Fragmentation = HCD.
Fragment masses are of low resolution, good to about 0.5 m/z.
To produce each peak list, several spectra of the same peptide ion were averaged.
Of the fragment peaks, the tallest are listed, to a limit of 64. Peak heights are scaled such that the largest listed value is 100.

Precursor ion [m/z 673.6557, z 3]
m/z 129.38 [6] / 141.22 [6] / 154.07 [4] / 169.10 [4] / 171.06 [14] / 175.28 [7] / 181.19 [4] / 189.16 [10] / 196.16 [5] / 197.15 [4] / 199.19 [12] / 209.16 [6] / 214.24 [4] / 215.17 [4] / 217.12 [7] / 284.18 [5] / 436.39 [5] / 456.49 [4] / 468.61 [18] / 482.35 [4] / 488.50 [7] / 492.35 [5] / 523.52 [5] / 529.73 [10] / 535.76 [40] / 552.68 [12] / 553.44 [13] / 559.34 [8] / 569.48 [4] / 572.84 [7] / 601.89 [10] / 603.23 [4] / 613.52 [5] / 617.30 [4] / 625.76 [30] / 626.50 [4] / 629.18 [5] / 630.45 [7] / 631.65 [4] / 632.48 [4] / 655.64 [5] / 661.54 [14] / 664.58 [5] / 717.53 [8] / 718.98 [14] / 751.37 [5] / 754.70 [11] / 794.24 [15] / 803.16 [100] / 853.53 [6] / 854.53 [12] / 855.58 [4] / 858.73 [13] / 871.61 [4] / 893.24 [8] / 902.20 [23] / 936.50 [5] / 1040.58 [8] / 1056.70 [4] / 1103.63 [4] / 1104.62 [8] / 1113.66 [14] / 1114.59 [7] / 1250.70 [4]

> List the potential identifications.
SEPTPADAHGSDHSAASILR
Certainty: very strong

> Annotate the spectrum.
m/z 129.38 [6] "?" / 141.22 [6] "?" / 154.07 [4] "?" / 169.10 [4] "?" / 171.06 [14] "?" / 175.28 [7] "y(1)" / 181.19 [4] "?" / 189.16 [10] "a(2)" / 196.16 [5] "?" / 197.15 [4] "?" / 199.19 [12] "b(2)-H2O" / 209.16 [6] "?" / 214.24 [4] "?" / 215.17 [4] "?" / 217.12 [7] "b(2)" / 284.18 [5] "?" / 436.39 [5] "?" / 456.49 [4] "?" / 468.61 [18] "?" / 482.35 [4] "b(10)^2" / 488.50 [7] "y(4)" / 492.35 [5] "?" / 523.52 [5] "?" / 529.73 [10] "?" / 535.76 [40] "y(16)^3" / 552.68 [12] "?" / 553.44 [13] "?" / 559.34 [8] "y(5)" / 569.48 [4] "?" / 572.84 [7] "?" / 601.89 [10] "y(18)^3" / 603.23 [4] "?" / 613.52 [5] "?" / 617.30 [4] "?" / 625.76 [30] "y(12)^2" / 626.50 [4] "?" / 629.18 [5] "?" / 630.45 [7] "y(6)" / 631.65 [4] "?" / 632.48 [4] "?" / 655.64 [5] "?" / 661.54 [14] "y(13)^2" / 664.58 [5] "?" / 717.53 [8] "y(7)" / 718.98 [14] "y(14)^2" / 751.37 [5] "b(8)-H2O" / 754.70 [11] "y(15)^2" / 794.24 [15] "?" / 803.16 [100] "y(16)^2" / 853.53 [6] "y(17)^2" / 854.53 [12] "y(8)" / 855.58 [4] "y(8) isotope" / 858.73 [13] "?" / 871.61 [4] "?" / 893.24 [8] "?" / 902.20 [23] "y(18)^2" / 936.50 [5] "?" / 1040.58 [8] "?" / 1056.70 [4] "y(10)" / 1103.63 [4] "?" / 1104.62 [8] "?" / 1113.66 [14] "y(11)" / 1114.59 [7] "y(11) isotope" / 1250.70 [4] "y(12)"

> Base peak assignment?
Assignment for m/z 803.16: y(16)^2, i.e. the last 16 residues (PADAHGSDHSAASILR), charge 2+.

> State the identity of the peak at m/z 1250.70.
m/z 1250.70 corresponds to y(12), i.e. the last 12 residues (HGSDHSAASILR), charge 1+.

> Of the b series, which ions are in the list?
b2 and b10.

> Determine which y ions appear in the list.
y1, y4, y5, y6, y7, y8, y10, y11, y12, y13, y14, y15, y16, y17 and y18.